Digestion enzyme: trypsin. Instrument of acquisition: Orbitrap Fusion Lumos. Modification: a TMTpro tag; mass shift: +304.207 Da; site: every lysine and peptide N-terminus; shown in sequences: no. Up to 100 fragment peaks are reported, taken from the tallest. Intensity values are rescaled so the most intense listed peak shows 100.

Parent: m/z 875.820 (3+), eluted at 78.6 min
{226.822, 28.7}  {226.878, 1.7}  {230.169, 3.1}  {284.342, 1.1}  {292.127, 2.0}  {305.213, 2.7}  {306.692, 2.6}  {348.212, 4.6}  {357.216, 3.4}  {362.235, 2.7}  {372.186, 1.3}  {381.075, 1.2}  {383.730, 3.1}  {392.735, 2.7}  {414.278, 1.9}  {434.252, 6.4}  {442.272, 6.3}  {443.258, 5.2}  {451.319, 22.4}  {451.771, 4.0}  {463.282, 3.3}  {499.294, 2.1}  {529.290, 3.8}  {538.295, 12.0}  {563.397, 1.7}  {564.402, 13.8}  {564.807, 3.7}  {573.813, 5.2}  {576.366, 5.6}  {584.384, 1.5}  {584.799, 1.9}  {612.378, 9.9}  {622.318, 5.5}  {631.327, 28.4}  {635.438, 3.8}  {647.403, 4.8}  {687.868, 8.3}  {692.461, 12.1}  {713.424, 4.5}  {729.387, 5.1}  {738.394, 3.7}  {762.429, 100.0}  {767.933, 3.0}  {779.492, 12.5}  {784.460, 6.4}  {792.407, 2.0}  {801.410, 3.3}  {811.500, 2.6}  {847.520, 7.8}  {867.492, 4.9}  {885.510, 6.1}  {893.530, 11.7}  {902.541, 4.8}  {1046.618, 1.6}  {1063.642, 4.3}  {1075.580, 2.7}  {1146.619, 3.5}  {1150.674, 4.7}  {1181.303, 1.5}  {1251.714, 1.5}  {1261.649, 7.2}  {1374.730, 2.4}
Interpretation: HGITATW[Trp->Kynurenin]ADLTSGLNSGAIK (confidence 90%)
Mods: oxidation to kynurenine on W7
Molecular formula: C103[13C]14H191N27[15N]4O36
Monoisotopic mass: 2624.4419 Da
Share of listed intensity explained: 59%
Backbone bonds with an ion: 18 of 19
Protein: NADH dehydrogenase I chain G (nuoG, Q6MIR8)
Residues: 352-371
Species: Bdellovibrio bacteriovorus
Measured neutral mass: 2624.438 Da
Residues the ladder does not order: G13-L14
Interpreted peaks: 292.127 [TW[Trp->Kynurenin] internal], 305.213 [tag ion], 306.692 [b3++], 348.212 [b4-H2O++], 357.216 [b4++], 372.186 [SGLN internal], 383.730 [b5-H2O++], 392.735 [b5++], 414.278 [a1], 434.252 [b6-H2O++], 442.272 [b1], 443.258 [b6++], 451.319 [y1], 499.294 [b2], 529.290 [b7-H2O++], 538.295 [b7++], 564.402 [y2], 564.807 [b8-H2O++], 573.813 [b8++], 584.384 [a3], 612.378 [b3], 622.318 [b9-H2O++], 631.327 [b9++], 635.438 [y3], 687.868 [b10++], 692.461 [y4], 713.424 [b4], 729.387 [b11-H2O++], 738.394 [b11++], 779.492 [y5], 784.460 [b5], 801.410 [b13-H2O++], 867.492 [b6-H2O], 885.510 [b6], 893.530 [y6], 1046.618 [y8-NH3], 1063.642 [y8], 1075.580 [b7], 1146.619 [b8], 1150.674 [y9], 1251.714 [y10], 1261.649 [b9], 1374.730 [b10]